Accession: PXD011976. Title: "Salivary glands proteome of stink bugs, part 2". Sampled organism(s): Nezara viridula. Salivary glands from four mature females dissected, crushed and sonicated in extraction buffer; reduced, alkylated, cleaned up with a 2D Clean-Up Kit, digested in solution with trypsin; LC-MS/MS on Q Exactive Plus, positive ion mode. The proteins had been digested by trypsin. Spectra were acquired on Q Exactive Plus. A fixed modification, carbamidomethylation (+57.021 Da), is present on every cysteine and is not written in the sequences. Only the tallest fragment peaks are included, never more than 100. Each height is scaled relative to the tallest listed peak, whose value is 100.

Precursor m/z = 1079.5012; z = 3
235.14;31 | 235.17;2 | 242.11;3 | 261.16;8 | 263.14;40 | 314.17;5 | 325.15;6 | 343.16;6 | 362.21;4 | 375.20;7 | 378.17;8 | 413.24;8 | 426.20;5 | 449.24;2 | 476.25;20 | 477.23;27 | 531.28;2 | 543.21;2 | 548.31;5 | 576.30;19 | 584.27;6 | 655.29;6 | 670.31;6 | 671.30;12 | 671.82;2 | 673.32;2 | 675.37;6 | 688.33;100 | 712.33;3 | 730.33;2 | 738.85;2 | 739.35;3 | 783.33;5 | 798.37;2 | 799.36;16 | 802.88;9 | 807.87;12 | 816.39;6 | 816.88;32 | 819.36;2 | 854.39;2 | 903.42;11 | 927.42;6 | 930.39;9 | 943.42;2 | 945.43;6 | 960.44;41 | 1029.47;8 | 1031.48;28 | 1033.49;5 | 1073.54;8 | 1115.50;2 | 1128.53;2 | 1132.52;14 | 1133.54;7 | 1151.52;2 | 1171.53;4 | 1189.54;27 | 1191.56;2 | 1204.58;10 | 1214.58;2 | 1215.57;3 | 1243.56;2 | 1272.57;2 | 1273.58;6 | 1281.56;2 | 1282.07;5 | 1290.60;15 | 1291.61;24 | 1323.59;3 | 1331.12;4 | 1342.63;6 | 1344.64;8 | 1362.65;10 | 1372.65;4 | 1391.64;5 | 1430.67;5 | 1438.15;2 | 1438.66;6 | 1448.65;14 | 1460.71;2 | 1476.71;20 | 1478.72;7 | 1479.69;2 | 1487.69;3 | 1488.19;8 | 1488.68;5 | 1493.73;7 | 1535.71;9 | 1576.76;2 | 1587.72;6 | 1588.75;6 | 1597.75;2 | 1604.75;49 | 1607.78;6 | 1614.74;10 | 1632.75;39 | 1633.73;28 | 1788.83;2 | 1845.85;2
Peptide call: VYVDVVFNHMSANQPSGTTGTAGSQPDTNNK, 99%
Mods: none
Molecular formula: C136H210N40O50S
Calculated monoisotopic mass: 3235.4840 Da
Precursor mass error: -0.7 ppm
Matched intensity: 82%
Cleavages seen: 25 of 30
Species: Nezara viridula
Residues whose order the peaks leave open: V1-Y2, F7-H9, P26-D27, N30-K31
Fragment ions: 261.16 y2; 375.20 y3; 476.25 y4; 688.33 y6; 816.39 y7; 903.42 y8; 960.44 y9; 1031.48 y10; 1132.52 y11; 1189.54 y12; 1290.60 y13; 1391.64 y14; 1448.65 y15; 1535.71 y16; 1632.75 y17; 816.88 y17(2+); 1281.56 y25(2+); 1438.15 y28(2+); 1487.69 y29(2+); 263.14 b2; 362.21 b3; 477.23 b4; 576.30 b5; 675.37 b6; 1073.54 b9; 1204.58 b10; 1291.61 b11; 1362.65 b12; 1476.71 b13; 738.85 b13(2+); 1604.75 b14; 802.88 b14(2+); 1788.83 b16; 1845.85 b17; 1488.68 b29(2+); 670.31 y6-H2O; 671.30 y6-NH3; 798.37 y7-H2O; 799.36 y7-NH3; 943.42 y9-NH3; 1115.50 y11-NH3; 1171.53 y12-H2O; 1272.57 y13-H2O; 1430.67 y15-H2O; 1614.74 y17-H2O; 807.87 y17-H2O(2+); 1344.64 b12-H2O; 673.32 b12-NH3(2+); 730.33 b13-NH3(2+); 1587.72 b14-NH3; 1479.69 b29-H2O(2+); 235.14 a2; 449.24 a4; 548.31 a5; 1576.76 a14; 242.11 PSG internal; 314.17 VDV internal; 343.16 PSGT internal; 378.17 YVD internal; 413.24 VDVV internal; 739.35 b13(2+) 13C; 1282.07 y25(2+) 13C; 1438.66 y28(2+) 13C; 1488.19 y29(2+) 13C